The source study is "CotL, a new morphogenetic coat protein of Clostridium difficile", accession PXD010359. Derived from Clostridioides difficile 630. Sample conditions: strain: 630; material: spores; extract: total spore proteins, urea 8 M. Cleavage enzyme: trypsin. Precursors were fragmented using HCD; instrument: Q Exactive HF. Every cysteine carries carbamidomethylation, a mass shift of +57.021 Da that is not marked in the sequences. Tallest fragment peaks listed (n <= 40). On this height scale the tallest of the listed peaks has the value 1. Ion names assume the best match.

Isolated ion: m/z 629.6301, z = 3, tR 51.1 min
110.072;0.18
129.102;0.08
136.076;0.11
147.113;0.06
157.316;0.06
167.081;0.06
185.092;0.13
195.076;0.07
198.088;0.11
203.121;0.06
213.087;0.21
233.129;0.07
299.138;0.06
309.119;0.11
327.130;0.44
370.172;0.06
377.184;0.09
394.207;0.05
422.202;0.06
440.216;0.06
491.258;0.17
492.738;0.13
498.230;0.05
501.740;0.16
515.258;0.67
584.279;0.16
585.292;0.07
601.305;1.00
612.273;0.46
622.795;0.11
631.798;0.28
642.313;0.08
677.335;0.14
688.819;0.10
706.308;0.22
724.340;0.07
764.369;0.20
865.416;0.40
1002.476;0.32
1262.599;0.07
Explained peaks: 491.258 -> y5, 677.335 -> y6, 764.369 -> y7, 865.416 -> y8, 1002.476 -> y9, 501.740 -> y9++, 1262.599 -> y11, 631.798 -> y11++, 688.819 -> y12++, 724.340 -> y13++, 213.087 -> b2, 327.130 -> b3, 440.216 -> b4, 492.738 -> y9-H2O++, 622.795 -> y11-H2O++, 195.076 -> b2-H2O, 309.119 -> b3-H2O, 422.202 -> b4-H2O, 185.092 -> a2, 299.138 -> a3, 110.072 -> immonium H, 136.076 -> immonium Y
Proposed peptide: [Delta:H(2)C(2)]-EGNLANPYHTSWGASTR
ID confidence: 85%
Next best: something unlisted (15%)
Mods: an acetaldehyde adduct on the N-terminus | Explained intensity: 51% | Bonds covered: 10 of 16 | Protein match: Proline--tRNA ligase 2 (proS2, Q18CD7) | Location: 253-269 | Taxon: Clostridioides difficile | Measured neutral mass: 1885.868 Da | Residues the ladder does not order: E1-G2, P7-Y8, G13-R17